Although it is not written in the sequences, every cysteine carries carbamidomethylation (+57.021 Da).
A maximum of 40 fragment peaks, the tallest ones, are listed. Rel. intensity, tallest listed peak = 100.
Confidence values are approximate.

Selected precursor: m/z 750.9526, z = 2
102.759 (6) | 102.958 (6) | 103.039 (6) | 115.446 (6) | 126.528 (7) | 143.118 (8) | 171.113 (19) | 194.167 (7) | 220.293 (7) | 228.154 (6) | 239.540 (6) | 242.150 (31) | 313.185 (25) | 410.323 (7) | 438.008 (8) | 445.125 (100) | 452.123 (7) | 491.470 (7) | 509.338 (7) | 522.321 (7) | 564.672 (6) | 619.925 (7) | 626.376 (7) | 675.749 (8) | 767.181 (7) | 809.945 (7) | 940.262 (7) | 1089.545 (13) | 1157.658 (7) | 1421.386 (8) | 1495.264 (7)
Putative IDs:
* AVAAVNGPIAQALIGK(+8) (90%)
Formula: C61[13C]6H117N17[15N]2O19 | Theoretical neutral mass: 1499.8915 Da | Error: -0.6 ppm | Intensity explained: 24% | Taxon: Escherichia coli | Measured neutral mass: 1499.891 Da
Annotation: 242.150 (b3), 313.185 (b4), 171.113 (b2), 143.118 (a2), 509.338 (y5)

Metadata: The sample comes from Escherichia coli. Digested with trypsin. Spectra from LTQ Orbitrap Elite, fragmentation method HCD.